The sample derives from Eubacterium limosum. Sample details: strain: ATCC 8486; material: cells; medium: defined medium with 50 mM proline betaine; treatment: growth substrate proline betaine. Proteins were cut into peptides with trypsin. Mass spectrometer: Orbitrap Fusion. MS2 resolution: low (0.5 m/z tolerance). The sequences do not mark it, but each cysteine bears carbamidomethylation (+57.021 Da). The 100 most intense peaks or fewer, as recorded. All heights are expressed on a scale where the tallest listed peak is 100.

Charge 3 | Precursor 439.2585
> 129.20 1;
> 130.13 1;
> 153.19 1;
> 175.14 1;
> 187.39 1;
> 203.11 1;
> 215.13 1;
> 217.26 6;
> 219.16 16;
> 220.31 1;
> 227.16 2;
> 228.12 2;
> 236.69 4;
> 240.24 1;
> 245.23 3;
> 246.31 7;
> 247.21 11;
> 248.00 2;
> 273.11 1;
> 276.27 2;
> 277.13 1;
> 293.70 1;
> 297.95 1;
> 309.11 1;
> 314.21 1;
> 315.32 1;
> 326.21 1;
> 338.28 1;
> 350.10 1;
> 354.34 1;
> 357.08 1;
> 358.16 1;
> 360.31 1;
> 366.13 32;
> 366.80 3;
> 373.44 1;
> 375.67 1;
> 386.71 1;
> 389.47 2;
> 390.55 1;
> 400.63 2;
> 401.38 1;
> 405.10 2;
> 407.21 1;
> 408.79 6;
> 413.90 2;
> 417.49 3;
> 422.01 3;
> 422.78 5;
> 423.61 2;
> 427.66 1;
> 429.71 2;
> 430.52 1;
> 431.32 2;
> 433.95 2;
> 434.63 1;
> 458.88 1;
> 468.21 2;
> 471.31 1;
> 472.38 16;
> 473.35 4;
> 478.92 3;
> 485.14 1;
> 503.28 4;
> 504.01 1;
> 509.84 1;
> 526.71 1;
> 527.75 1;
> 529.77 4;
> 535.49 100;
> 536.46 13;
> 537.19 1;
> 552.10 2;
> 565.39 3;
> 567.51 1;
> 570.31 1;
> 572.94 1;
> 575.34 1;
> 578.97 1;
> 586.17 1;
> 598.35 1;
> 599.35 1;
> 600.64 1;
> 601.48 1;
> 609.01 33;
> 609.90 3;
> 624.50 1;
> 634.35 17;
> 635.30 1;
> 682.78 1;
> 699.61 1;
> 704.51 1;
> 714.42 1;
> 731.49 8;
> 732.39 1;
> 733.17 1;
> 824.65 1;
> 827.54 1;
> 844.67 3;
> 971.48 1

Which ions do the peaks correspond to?
246.31 (y2 +VK), 472.38 (y4 +PE), 236.69 (y4^2), 478.92 (y8^2), 535.49 (y9^2 +L), 609.01 (y10^2 +F), 247.21 (b2 +VF), 731.49 (b6), 366.13 (b6^2), 844.67 (b7 +L), 422.78 (b7^2), 219.16 (a2), 473.35 (y4 M+1), 732.39 (b6 M+1)

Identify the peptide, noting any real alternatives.
VFLKENLPEVK - confident